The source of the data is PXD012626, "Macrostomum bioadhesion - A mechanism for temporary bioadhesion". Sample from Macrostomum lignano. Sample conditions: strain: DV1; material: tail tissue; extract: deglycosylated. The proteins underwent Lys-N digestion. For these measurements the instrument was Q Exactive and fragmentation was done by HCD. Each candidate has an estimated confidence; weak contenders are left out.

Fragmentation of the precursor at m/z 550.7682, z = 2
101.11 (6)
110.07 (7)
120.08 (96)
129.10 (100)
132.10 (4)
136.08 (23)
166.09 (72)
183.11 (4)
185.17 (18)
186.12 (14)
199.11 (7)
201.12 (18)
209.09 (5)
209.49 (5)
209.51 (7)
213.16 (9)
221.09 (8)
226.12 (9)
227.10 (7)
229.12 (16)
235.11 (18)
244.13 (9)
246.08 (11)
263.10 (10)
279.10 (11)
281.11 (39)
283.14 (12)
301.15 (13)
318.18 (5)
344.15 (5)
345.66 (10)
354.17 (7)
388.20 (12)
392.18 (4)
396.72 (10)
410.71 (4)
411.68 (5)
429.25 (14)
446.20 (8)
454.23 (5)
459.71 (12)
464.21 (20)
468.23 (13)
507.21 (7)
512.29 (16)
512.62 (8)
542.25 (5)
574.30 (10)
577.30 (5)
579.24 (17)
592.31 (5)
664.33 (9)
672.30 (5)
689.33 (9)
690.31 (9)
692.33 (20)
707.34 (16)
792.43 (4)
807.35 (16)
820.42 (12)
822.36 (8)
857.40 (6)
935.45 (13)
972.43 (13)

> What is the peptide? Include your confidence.
KDGKYDLDF
Confidence in the match: confident
Could also be: none found

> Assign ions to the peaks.
ion	m/z
a1	101.11
F immonium	120.08
Y immonium	136.08
y1	166.09
int GK	186.12
int DL-28	201.12
b2-18	226.12
b2-17	227.10
int DL	229.12
b2	244.13
y2-18	263.10
int YD	279.10
y2	281.11
b3-18	283.14
b3	301.15
int DLD	344.15
b6-17^2	345.66
b6^2	354.17
y6-17^2	392.18
b7^2	410.71
b4	429.25
b8-17^2	459.71
int DGKY	464.21
b8^2	468.23
int YDLD	507.21
precursor-17^2	542.25
b5-18	574.30
b5	592.31
b6-18	689.33
b6-17	690.31
b6	707.34
a7	792.43
b7	820.42
y7	857.40
b8	935.45
y8	972.43

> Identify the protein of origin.
Enolase 1 (ENO1, P00924, Saccharomyces cerevisiae), residues 255 to 263 (not unique: other genes encoding it, 3).

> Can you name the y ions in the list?
y1, y2, y7 and y8.

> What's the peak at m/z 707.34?
Assignment for m/z 707.34: b6, i.e. the first 6 residues (KDGKYD), charge 1+.